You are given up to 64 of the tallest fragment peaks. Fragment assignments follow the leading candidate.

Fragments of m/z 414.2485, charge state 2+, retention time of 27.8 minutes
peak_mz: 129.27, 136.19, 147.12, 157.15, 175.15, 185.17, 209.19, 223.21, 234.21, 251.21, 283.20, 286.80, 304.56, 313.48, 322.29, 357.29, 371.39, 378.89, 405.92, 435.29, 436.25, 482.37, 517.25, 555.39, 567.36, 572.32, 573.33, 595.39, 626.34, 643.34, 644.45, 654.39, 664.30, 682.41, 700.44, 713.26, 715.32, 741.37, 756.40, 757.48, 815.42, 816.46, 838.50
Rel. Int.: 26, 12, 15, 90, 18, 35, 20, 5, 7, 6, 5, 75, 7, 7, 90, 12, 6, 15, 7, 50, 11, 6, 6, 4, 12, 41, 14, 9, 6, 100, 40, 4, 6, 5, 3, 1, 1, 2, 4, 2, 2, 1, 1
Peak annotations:
157.15 → a2 or y1-H2O
175.15 → y1
185.17 → b2
286.80 → y4++
322.29 → y2
378.89 → y6++
435.29 → y3
436.25 → y3 isotope
555.39 → y4-NH3
572.32 → y4
573.33 → y4 isotope
626.34 → y5-NH3
643.34 → y5
644.45 → y5 isotope
756.40 → y6
757.48 → y6 isotope
Peptide: AIAHLFR (prob. 0.99)
Modifications: none | Formula: C39H62N12O8 | Theoretical neutral mass: 826.4814 Da | Explained intensity: 75% | Backbone bonds with an ion: 6 of 6 | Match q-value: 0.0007 | Species: Mus musculus

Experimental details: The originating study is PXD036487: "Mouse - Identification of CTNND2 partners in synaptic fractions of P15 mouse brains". The sample derives from Mus musculus. Brain subcellular fractionation gave CHAPS-solubilised synaptic membranes; co-IP used anti-CTNND2 or IgG cross-linked to protein G magnetic beads; on-bead trypsin/LysC digestion; C18 StageTip desalting; LC-MS/MS on an Orbitrap Fusion. Sample details: strain: Swiss; material: brain synaptic membrane fraction; time: postnatal day 15. Peptides were produced with trypsin as the protease. Mass spectrometer: Orbitrap Fusion. Fragmentation method: HCD. MS2 resolution: low (0.5 m/z tolerance).